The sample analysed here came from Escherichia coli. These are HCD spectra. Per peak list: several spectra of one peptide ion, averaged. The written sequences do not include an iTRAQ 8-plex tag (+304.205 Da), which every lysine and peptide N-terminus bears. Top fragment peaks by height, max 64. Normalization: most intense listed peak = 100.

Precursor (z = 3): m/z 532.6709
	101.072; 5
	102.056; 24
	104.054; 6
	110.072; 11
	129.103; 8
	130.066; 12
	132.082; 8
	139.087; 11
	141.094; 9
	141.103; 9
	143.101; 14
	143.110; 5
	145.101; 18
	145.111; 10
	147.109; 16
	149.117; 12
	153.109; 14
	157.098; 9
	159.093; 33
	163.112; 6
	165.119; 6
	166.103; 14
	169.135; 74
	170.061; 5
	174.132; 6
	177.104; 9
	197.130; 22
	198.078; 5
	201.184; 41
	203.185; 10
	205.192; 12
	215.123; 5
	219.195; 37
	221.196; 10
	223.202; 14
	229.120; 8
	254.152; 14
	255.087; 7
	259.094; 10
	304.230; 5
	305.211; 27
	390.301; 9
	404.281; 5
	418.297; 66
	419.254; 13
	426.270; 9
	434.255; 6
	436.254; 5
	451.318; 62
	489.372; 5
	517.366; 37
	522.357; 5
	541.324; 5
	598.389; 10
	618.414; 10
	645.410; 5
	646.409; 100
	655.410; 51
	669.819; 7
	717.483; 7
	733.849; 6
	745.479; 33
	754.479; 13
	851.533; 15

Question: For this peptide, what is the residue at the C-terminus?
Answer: Residue: lysine (K).

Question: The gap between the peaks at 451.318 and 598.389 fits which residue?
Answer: Measured gap 147.071 versus residue mass 147.068: a match to phenylalanine (F).

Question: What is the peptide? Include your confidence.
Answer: {"LVEVPVGFK": "firm"}

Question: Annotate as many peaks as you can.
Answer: 102.056 imm(E), 254.152 int(PVG), 305.211 tag ion, 390.301 a1, 418.297 b1, 426.270 y5 2+, 451.318 y1, 489.372 a2, 517.366 b2, 598.389 y2, 618.414 a3, 646.409 b3, 655.410 y3, 717.483 a4, 745.479 b4, 754.479 y4, 851.533 y5

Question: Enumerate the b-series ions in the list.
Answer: b1, b2, b3 and b4.

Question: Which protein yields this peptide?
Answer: Phosphoglucomutase (pgm, P36938), residues 366 to 374.

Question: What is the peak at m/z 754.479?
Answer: The identity of the m/z 754.479 peak is y4: the last 4 residues (VGFK), charge 1+.

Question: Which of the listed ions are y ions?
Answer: y1, y2, y3, y4 and y5.